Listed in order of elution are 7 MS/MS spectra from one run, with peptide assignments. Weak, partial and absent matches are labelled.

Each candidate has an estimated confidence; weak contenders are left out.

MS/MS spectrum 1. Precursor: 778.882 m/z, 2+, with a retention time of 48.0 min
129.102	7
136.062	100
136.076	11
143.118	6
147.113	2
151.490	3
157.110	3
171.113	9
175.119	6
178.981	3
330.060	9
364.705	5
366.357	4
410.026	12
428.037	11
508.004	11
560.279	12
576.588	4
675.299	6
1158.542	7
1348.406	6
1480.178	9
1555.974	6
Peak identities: 175.119 -> y1+; 560.279 -> y5+; 675.299 -> y6+; 1158.542 -> y11+; 171.113 -> b2+; 157.110 -> y1-H2O+; 143.118 -> a2+
Suggested sequence: GLIDPGETVDEAANR (prob. 90%)
Share of listed intensity explained: 20% | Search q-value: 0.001

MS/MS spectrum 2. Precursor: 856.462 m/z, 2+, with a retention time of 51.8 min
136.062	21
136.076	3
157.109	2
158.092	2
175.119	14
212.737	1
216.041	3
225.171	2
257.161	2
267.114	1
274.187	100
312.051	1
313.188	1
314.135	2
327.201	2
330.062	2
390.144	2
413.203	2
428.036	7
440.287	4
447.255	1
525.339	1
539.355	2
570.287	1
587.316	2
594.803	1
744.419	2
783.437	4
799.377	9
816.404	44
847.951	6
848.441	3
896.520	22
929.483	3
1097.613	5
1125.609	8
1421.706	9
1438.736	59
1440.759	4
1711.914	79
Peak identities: 175.119 -> y1+; 274.187 -> y2+; 587.316 -> y5+; 783.437 -> y7+; 896.520 -> y8+; 816.404 -> b7+; 929.483 -> b8+; 1125.609 -> b10+; 1438.736 -> b13+; 157.109 -> y1-H2O+; 158.092 -> y1-NH3+; 257.161 -> y2-NH3+; 570.287 -> y5-NH3+; 799.377 -> b7-NH3+; 1421.706 -> b13-NH3+; 1097.613 -> a10+; 847.951 -> parent-NH3++; 1711.914 -> parent+; 314.135 -> int PTD; 413.203 -> int VPTD
Suggested sequence: RLLGTC[Carbamidomethyl]DIPVPTDVR (prob. 90%)
Share of listed intensity explained: 85% | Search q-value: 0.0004

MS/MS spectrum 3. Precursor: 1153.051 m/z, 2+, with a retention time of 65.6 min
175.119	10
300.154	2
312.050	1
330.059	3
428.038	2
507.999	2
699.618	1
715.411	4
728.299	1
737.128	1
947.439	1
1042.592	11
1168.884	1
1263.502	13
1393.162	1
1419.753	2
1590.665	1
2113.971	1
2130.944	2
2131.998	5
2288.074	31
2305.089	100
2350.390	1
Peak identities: 175.119 -> y1+; 715.411 -> y6+; 1042.592 -> y9+; 1419.753 -> y12+; 1263.502 -> b10+; 1590.665 -> b13+; 2130.944 -> b18+; 2131.998 -> y18-NH3+; 2113.971 -> b18-NH3+; 2305.089 -> parent+; 300.154 -> int AID
Suggested sequence: RYYGGC[Carbamidomethyl]EYVDVVEQLAIDR (prob. 60%)

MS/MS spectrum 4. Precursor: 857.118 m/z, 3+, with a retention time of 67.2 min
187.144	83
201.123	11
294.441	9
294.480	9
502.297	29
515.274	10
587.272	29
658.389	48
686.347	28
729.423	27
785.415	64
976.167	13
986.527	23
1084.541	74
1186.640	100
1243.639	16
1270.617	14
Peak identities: 502.297 -> y4+; 658.389 -> y6+; 729.423 -> y7+; 986.527 -> y9+; 1186.640 -> y11+; 587.272 -> b5+; 686.347 -> b6+; 785.415 -> b7+; 1084.541 -> b10+; 1270.617 -> b11+; 201.123 -> int IS
Suggested sequence: RVESDVVNQGWISLQEAGVVIDR (prob. 90%)
Share of listed intensity explained: 76% | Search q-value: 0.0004

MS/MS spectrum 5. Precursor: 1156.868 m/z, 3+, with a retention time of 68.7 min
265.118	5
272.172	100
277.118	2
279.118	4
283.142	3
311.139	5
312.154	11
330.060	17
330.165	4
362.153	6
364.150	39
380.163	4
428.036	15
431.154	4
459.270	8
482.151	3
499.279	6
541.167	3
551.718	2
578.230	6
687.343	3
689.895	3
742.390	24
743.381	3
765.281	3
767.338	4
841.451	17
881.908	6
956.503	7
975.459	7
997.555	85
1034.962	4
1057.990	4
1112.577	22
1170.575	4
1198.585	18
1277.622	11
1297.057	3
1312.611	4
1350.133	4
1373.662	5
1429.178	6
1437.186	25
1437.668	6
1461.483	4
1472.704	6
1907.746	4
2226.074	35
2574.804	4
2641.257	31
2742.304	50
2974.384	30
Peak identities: 459.270 -> y4+; 742.390 -> y7+; 997.555 -> y9+; 499.279 -> y9++; 1112.577 -> y10+; 975.459 -> y17++; 2226.074 -> y19+; 1198.585 -> y21++; 1277.622 -> y23++; 2641.257 -> y24+; 2742.304 -> y25+; 1437.186 -> y26++; 2974.384 -> y27+; 364.150 -> b3+; 1373.662 -> y12-NH3+; 1312.611 -> y24-NH3++; 578.230 -> b5-H2O+; 277.118 -> int EF; 279.118 -> int FM; 362.153 -> int FMT-H2O; 380.163 -> int FMT
Suggested sequence: SEFMTMTSGTGLLYSTFSHYDDVRPGEVGQR (prob. 90%)
Share of listed intensity explained: 61% | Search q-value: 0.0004

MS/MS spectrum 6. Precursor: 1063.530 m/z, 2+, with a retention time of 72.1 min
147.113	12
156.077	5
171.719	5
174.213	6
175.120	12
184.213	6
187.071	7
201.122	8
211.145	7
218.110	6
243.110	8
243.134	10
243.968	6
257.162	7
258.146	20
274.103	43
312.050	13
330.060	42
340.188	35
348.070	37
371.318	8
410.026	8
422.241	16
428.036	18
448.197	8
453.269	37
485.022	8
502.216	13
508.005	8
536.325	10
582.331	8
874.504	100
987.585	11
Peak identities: 147.113 -> y1+; 422.241 -> y3+; 874.504 -> y7+; 987.585 -> y8+; 274.103 -> b3+; 502.216 -> b5+; 257.162 -> y2-H2O+; 258.146 -> y2-NH3+; 340.188 -> int PIE; 453.269 -> int LPIE
Suggested sequence: SGELDMTYNQLPIELFQK (prob. 90%)
Share of listed intensity explained: 54% | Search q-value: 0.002

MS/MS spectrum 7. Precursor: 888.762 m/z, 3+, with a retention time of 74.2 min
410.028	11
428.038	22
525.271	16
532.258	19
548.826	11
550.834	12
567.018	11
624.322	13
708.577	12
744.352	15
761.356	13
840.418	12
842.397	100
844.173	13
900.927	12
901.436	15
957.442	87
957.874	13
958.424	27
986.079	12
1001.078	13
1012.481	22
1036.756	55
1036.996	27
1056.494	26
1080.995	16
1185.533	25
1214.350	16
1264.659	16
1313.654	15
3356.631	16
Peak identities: 842.397 -> y6+; 1056.494 -> y8+; 1185.533 -> y9+; 1264.659 -> b12+; 624.322 -> b12-NH3++
Suggested sequence: VSDLIEAAHQSLSQEVDYFGNWR (prob. 60%)

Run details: Enzyme: trypsin.